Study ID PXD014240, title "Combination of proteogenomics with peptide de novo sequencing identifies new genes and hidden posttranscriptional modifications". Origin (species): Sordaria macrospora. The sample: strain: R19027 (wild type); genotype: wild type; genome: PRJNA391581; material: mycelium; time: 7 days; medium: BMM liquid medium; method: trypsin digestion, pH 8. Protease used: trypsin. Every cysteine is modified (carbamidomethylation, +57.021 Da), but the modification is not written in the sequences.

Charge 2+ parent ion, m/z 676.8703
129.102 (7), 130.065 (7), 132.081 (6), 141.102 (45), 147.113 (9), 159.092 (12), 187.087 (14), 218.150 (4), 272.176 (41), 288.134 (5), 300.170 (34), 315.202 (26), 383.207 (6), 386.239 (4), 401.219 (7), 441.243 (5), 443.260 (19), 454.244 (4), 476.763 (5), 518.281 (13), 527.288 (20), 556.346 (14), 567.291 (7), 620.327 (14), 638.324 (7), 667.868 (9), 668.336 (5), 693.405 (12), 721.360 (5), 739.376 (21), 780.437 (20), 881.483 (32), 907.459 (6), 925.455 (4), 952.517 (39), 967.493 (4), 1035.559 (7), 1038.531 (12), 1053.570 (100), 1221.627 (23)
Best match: LWTATSHLGAPAK
Confidence in the match: 99%
Mods: none; Elemental formula: C62H97N17O17; Intensity explained: 80%; Bond coverage: 12 of 12; Source protein: Uncharacterized protein (SMACR_08187, A0A8S8ZLK3); Organism: Sordaria macrospora
Interpreted peaks:
129.102 7 y(1)-18
130.065 7 ?
132.081 6 ?
141.102 45 ?
147.113 9 y(1)
159.092 12 imm W
187.087 14 ?
218.150 4 y(2)
272.176 41 a(2)
288.134 5 int. WT
300.170 34 b(2)
315.202 26 y(3)
383.207 6 b(3)-18
386.239 4 y(4)
401.219 7 b(3)
441.243 5 y(9)^2
443.260 19 y(5)
454.244 4 b(4)-18
476.763 5 y(10)^2
518.281 13 y(11)-18^2
527.288 20 y(11)^2
556.346 14 y(6)
567.291 7 ?
620.327 14 y(12)^2
638.324 7 ?
667.868 9 p-18^2
668.336 5 ?
693.405 12 y(7)
721.360 5 ?
739.376 21 ?
780.437 20 y(8)
881.483 32 y(9)
907.459 6 ?
925.455 4 ?
952.517 39 y(10)
967.493 4 b(9)
1035.559 7 y(11)-18
1038.531 12 b(10)
1053.570 100 y(11)
1221.627 23 y(12)-18